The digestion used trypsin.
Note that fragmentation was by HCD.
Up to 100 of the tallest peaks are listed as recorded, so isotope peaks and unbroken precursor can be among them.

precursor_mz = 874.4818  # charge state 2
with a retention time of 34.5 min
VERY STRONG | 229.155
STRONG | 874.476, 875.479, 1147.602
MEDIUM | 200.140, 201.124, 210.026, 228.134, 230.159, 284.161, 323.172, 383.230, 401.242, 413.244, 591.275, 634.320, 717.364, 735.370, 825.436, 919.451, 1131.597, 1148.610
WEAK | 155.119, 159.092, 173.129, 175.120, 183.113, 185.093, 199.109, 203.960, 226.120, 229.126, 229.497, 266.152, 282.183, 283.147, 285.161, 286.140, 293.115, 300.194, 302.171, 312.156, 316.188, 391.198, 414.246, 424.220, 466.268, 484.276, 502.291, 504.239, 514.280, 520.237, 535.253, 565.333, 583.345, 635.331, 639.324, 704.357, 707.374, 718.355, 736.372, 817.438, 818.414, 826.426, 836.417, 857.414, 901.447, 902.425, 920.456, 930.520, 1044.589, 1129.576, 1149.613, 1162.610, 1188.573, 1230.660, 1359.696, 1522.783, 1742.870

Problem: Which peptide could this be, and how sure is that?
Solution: VTTVVTPPQPDVTPSPL, 95%

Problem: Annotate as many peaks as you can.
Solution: 173.13 [a_2], 183.11 [b_2-H2O], 185.09 [PS internal], 199.11 [TP internal], 201.12 [b_2], 226.12 [PQ internal], 229.16 [y_2], 230.16 [y_2 isotope], 282.18 [TVV-H2O internal], 284.16 [b_3-H2O], 286.14 [TPS internal], 300.19 [TVV internal], 302.17 [b_3], 312.16 [PDV internal], 316.19 [y_3], 323.17 [PPQ internal], 383.23 [b_4-H2O], 401.24 [b_4], 413.24 [y_4], 414.25 [y_4 isotope], 424.22 [TPPQ internal], 535.25 [PPQPD internal], 583.35 [b_6-H2O], 634.32 [PPQPDV internal], 825.44 [y_8], 874.48 [parent^2], 1129.58 [y_11-H2O], 1147.60 [y_11], 1148.61 [y_11 isotope], 1149.61 [y_11 2nd isotope]

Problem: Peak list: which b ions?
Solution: b2, b3 and b4.

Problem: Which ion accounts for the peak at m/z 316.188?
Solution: The signal at m/z 316.188 is annotated y_3: the last 3 residues (SPL), charge 1+.

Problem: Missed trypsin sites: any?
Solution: No.

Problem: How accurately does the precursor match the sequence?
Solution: Error in ppm: +5.0 (calculated m/z 874.4775).